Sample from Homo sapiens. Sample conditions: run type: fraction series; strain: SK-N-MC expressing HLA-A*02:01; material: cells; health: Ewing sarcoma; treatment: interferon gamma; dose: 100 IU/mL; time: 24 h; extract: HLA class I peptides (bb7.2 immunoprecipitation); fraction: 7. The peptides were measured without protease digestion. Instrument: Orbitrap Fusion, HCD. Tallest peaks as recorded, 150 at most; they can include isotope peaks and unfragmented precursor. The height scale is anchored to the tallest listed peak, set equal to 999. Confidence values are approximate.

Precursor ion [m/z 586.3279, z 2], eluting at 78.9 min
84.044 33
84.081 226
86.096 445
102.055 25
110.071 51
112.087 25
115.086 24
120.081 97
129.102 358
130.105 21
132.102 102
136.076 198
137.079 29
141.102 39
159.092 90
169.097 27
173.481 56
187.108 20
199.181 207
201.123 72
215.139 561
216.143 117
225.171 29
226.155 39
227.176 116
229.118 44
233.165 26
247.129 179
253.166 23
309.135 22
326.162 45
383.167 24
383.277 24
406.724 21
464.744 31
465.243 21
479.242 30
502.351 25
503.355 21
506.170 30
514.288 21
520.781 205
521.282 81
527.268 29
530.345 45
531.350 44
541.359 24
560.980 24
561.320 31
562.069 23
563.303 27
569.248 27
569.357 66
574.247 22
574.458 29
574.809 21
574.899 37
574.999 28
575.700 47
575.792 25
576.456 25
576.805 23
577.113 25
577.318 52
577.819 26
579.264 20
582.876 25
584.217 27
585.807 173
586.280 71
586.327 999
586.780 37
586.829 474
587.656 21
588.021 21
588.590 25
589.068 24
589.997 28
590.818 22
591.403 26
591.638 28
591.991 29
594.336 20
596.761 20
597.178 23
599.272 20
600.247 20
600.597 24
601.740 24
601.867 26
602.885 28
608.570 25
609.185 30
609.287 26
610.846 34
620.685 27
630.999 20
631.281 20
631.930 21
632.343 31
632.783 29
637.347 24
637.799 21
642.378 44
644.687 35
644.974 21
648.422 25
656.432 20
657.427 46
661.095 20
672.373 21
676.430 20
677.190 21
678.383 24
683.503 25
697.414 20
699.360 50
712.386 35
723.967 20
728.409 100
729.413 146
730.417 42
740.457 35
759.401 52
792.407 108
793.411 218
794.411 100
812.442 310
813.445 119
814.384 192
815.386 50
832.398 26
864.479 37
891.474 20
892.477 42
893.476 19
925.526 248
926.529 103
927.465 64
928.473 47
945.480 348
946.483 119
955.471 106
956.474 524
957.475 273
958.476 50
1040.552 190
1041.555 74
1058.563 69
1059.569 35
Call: ILWRQDIDL, almost certain
Calculated monoisotopic mass: 1170.6397 Da | Error: +1.3 ppm | Share of listed intensity explained: 44% | Precursor neutral mass: 1170.641 Da
Assignments:
ion	m/z
y1	132.102
y2	247.129
y6	759.401
y7	945.480
y8	1058.563
b2	227.176
b4	569.357
b5	697.414
b6	812.442
b6^2	406.724
b7	925.526
b8	1040.552
b8^2	520.781
y2-H2O	229.118
y7-H2O	927.465
a2	199.181
a4	541.359
prec-H2O^2	577.318
prec^2	586.327
immonium Q-NH3	84.044
immonium L/I	86.096
immonium R-NH3	112.087
immonium W	159.092
b8^2 13C	521.282
prec-H2O^2 13C	577.819
prec^2 13C	586.829
b6 13C	813.445
b7 13C	926.529
y7-H2O 13C	928.473
y7 13C	946.483
b8 13C	1041.555
y8 13C	1059.569